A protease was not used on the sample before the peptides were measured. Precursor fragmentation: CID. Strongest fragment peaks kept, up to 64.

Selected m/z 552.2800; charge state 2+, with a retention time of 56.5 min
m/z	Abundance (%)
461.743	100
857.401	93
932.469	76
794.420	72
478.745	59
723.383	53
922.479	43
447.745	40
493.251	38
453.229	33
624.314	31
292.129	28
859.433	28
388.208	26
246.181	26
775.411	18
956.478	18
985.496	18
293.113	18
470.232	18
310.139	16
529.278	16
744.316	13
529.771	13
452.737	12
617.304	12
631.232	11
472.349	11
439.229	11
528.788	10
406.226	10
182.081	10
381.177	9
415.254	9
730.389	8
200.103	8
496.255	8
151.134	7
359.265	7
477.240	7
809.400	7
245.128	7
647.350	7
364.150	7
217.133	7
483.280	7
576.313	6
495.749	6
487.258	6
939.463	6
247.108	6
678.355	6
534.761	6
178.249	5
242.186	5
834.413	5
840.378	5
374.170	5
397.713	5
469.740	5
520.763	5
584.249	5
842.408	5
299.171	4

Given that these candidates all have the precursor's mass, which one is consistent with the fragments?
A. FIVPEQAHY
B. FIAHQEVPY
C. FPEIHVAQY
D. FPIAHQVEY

C: FPEIHVAQY.

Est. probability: 0.99
Annotation: 182.081 y1; 200.103 int AQ; 217.133 a2; 245.128 b2; 292.129 y2-H2O; 293.113 y2-NH3; 299.171 int VAQ; 310.139 y2; 364.150 y3-NH3; 374.170 b3; 381.177 y3; 397.713 b7++; 452.737 b8-H2O++; 453.229 b8-NH3++; 461.743 b8++; 469.740 y8-H2O++; 470.232 y8-NH3++; 478.745 y8++; 487.258 b4; 576.313 int PEIHV; 617.304 y5; 624.314 b5; 647.350 int PEIHVA; 723.383 b6; 730.389 y6; 794.420 b7; 842.408 y7-NH3; 859.433 y7; 922.479 b8; 939.463 y8-NH3; 956.478 y8